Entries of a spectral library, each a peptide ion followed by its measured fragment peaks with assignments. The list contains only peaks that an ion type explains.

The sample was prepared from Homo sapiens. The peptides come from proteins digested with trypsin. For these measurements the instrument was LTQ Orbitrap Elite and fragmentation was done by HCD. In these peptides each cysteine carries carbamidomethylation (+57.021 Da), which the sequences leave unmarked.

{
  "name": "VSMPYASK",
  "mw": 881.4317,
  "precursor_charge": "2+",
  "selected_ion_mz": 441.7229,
  "mz": [565.297, 783.368, 696.336, 305.182, 187.107, 332.162, 159.113, 234.145, 261.123, 468.246, 233.128, 283.152, 147.113, 129.102, 419.194, 136.076, 547.282, 130.086, 463.197, 392.162, 191.084, 216.134, 678.325, 169.097, 765.353, 219.077, 287.170, 235.107],
  "intensity": [100, 39, 26, 26, 25, 22, 22, 19, 17, 14, 13, 11, 11, 10, 9, 8, 7, 5, 4, 4, 4, 4, 4, 3, 3, 3, 2, 2],
  "annotation": ["y5", "y7", "y6", "y3", "b2", "internal PYA", "a2", "y2", "internal PY", "y4", "internal PY-CO", "y5++", "y1", "y1-H2O", "internal PYAS", "immonium Y", "y5-H2O", "y1-NH3", "internal MPYA", "internal MPY", "internal SM-CO", "y2-H2O", "y6-H2O", "b2-H2O", "y7-H2O", "internal SM", "y3-H2O", "internal YA"]
}
Conf.: almost certain

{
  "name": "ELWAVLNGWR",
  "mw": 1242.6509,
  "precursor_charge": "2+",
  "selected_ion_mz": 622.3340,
  "mz": [159.091, 815.450, 645.345, 744.413, 215.139, 1001.531, 532.263, 411.201, 175.118, 258.123, 429.211, 418.217, 500.250, 243.133, 482.237, 230.127, 357.190, 492.754, 225.123, 515.233, 628.319, 300.168, 158.094, 401.192, 171.112, 727.390, 344.168, 984.503],
  "intensity": [100, 78, 72, 63, 42, 40, 24, 24, 14, 14, 11, 11, 10, 10, 10, 7, 6, 6, 5, 5, 4, 3, 3, 3, 2, 2, 2, 2],
  "annotation": ["immonium W", "y7", "y5", "y6", "a2", "y8", "y4", "b3-H2O", "y1", "internal WA", "b3", "y3", "b4", "b2", "b4-H2O", "internal WA-CO", "internal WAV", "y8-NH3++", "b2-H2O", "y4-NH3", "y5-NH3", "internal LW", "y1-NH3", "y3-NH3", "internal AV", "y6-NH3", "y2-NH3", "y8-NH3"]
}
Conf.: almost certain

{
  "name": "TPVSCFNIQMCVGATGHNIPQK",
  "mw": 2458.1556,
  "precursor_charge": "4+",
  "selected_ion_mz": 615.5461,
  "mz": [120.081, 129.102, 372.223, 806.346, 545.234, 147.112, 1022.548, 130.086, 641.318, 762.350, 919.448, 789.323, 561.309, 894.480, 692.303, 133.042, 793.432, 275.168, 258.144, 199.107],
  "intensity": [100, 42, 37, 31, 25, 25, 22, 16, 14, 14, 13, 11, 11, 10, 10, 10, 10, 9, 8, 7],
  "annotation": ["immonium F", "y1-H2O", "y3", "b7", "b5", "y1", "y10", "y1-NH3", "y12++", "y14-NH3++", "b8", "b7-NH3", "y11++", "y8", "b6", "immonium C(cam)", "y7", "y2", "y2-NH3", "b2"]
}
Conf.: almost certain